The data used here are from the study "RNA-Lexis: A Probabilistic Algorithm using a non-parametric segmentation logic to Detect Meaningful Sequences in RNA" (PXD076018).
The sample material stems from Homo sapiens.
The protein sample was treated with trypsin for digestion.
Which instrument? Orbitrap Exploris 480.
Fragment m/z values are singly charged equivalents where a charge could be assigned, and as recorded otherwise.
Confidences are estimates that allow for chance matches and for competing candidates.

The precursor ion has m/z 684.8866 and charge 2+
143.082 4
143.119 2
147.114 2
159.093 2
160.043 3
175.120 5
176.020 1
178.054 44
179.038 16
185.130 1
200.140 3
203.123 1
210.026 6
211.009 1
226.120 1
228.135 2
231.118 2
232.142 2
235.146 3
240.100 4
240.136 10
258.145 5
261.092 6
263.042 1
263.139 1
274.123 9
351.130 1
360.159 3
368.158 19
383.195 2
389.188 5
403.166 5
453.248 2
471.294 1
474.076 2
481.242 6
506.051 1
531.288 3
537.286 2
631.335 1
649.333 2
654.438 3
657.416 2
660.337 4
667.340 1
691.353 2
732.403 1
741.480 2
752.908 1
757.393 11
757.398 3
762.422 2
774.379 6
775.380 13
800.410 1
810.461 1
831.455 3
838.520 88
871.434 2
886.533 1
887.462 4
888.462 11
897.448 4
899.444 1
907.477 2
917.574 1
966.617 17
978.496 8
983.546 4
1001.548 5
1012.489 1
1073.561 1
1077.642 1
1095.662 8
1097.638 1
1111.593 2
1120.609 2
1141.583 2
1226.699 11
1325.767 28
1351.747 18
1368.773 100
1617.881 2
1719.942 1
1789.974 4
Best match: (carb)-VMEKPSPLLVGR (confidence 85%)
PTMs: carbamylation on the N-terminus
Calculated mass: 1367.7595 Da
Mass error: -0.6 ppm
Cleavages seen: 7 of 11
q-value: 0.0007
Measured neutral mass: 1367.759 Da
Residues whose order the peaks leave open: P5-S6, P7-V10
Fragment annotation: y1 = 175.120, y2 = 232.142, y6 = 654.438, y8 = 838.520, y9 = 966.617, y10 = 1095.662, y11 = 1226.699, b1 = 143.082, b2 = 274.123, b3 = 403.166, y10-H2O = 1077.642, b8-H2O = 907.477, b10-NH3 = 1120.609, precursor = 1368.773, MEK internal = 389.188